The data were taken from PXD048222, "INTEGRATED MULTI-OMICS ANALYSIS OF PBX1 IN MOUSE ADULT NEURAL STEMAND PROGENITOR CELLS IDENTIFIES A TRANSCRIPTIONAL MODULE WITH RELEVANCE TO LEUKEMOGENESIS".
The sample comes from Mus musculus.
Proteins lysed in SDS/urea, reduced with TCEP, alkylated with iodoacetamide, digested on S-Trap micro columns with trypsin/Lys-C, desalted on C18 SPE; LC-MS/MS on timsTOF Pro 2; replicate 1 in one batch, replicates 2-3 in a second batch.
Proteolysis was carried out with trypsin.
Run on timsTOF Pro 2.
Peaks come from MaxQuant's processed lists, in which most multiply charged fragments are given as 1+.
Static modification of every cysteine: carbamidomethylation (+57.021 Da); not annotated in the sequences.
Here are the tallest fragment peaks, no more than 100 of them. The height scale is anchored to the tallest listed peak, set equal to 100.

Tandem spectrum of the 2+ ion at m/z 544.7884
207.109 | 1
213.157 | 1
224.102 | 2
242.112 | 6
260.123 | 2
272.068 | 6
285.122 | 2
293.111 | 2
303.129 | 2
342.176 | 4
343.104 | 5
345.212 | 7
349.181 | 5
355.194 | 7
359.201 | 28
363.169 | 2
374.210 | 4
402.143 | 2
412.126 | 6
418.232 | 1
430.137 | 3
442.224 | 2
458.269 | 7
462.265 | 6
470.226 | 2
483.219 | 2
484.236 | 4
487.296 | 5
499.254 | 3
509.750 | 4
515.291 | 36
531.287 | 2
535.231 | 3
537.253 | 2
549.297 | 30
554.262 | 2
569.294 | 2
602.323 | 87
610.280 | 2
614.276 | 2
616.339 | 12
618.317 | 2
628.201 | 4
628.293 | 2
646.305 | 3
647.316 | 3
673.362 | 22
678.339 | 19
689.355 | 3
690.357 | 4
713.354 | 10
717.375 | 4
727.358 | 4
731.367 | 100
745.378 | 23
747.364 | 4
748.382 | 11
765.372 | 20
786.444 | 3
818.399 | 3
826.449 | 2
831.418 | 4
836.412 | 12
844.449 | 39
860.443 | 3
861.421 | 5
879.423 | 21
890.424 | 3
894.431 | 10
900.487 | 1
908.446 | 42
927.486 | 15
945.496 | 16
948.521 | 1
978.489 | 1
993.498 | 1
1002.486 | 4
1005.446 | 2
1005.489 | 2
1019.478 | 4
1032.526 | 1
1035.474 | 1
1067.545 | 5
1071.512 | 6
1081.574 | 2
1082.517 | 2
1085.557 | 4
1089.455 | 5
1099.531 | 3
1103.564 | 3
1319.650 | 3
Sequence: TSNLASGVPSR (secure, 99%)
Molecular formula: C44H77N15O17
Theoretical neutral mass: 1087.5622 Da
Share of listed intensity explained: 25%
Bonds covered: 7 of 10
Source protein: Immunoglobulin kappa variable 4-80 (Igkv4-80, A0A075B5L7)
Residues: 72-82
Residues the ladder does not order: T1-S2, P9-R11
Identified fragments: 285.122 = b3-H2O | 303.129 = b3 | 342.176 = y3-NH3 | 359.201 = y3 | 458.269 = y4 | 470.226 = b5-NH3 | 515.291 = y5 | 602.323 = y6 | 614.276 = b7-NH3 | 673.362 = y7 | 786.444 = y8 | 900.487 = y9